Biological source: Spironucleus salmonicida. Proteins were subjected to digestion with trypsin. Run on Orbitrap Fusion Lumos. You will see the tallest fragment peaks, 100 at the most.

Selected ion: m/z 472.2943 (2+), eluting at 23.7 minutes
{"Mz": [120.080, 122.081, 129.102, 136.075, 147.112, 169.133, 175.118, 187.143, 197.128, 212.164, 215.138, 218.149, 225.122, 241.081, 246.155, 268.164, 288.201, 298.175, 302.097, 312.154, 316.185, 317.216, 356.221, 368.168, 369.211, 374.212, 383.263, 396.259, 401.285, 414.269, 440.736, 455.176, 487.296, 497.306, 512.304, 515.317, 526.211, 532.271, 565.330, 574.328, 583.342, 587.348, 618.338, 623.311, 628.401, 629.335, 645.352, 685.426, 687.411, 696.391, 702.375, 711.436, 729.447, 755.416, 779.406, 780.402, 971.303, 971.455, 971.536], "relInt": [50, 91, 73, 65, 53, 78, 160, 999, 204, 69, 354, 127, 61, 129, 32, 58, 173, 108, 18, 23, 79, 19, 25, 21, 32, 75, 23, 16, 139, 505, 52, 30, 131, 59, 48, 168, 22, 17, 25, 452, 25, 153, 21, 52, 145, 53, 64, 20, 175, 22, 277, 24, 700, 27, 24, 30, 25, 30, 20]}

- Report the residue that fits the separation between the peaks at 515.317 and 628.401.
  The separation is 113.084, consistent with leucine or isoleucine (L/I) at residue mass 113.084.

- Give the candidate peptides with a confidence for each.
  {"TLTLTPVAK": "99%"}

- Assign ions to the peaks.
  147.112 (y1); 218.149 (y2); 317.216 (y3); 414.269 (y4); 515.317 (y5); 628.401 (y6); 729.447 (y7); 215.138 (b2); 316.185 (b3); 129.102 (y1-H2O); 396.259 (y4-H2O); 497.306 (y5-H2O); 711.436 (y7-H2O); 356.221 (y7-H2O^2); 197.128 (b2-H2O); 298.175 (b3-H2O); 512.304 (b5-H2O); 187.143 (a2); 268.164 (internal PVA); 369.211 (internal TPVA)

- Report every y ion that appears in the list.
  y1, y2, y3, y4, y5, y6 and y7.

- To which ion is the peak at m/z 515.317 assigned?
  m/z 515.317 corresponds to y5, i.e. the last 5 residues (TPVAK), charge 1+.